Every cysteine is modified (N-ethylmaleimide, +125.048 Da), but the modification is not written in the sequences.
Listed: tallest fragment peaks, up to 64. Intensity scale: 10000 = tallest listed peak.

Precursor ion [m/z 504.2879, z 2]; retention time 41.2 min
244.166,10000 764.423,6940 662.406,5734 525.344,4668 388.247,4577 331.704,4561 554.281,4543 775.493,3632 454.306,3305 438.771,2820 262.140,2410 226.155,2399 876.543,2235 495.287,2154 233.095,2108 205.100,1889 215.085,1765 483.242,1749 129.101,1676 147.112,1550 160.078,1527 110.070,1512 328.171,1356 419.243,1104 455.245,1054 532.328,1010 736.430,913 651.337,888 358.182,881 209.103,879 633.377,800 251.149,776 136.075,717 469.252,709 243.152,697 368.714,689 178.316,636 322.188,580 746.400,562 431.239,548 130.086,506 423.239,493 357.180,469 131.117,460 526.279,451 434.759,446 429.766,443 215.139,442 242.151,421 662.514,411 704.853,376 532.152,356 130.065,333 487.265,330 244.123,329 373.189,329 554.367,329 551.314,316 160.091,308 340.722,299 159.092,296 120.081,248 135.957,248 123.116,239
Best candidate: MTLHAPLPK
ID confidence: firm
Theoretical neutral mass: 1006.5634 Da
Explained intensity: 79%
Bond coverage: 8 of 8
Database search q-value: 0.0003
Peak labels: 110.07: imm(H); 130.09: y1-NH3; 147.11: y1; 205.10: a2; 209.10: internal HA; 215.09: b2-H2O; 215.14: internal TL; 226.16: y2-H2O; 233.10: b2; 244.17: y2; 322.19: internal LHA; 328.17: b3-H2O; 331.70: y6^2+; 388.25: y7^2+; 419.24: internal LHAP; 423.24: internal TLHA; 429.77: y8-H2O^2+; 431.24: b8^2+; 438.77: y8^2+; 454.31: y4; 455.25: a4; 483.24: b4; 495.29: parent-H2O^2+; 525.34: y5; 554.28: b5; 651.34: b6; 662.41: y6; 746.40: b7-H2O; 764.42: b7; 775.49: y7; 876.54: y8

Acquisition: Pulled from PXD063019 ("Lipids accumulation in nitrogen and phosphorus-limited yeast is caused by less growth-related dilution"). Species in the dataset: Yarrowia lipolytica and Rhodotorula toruloides. The digestion used trypsin. Precursor fragmentation: HCD.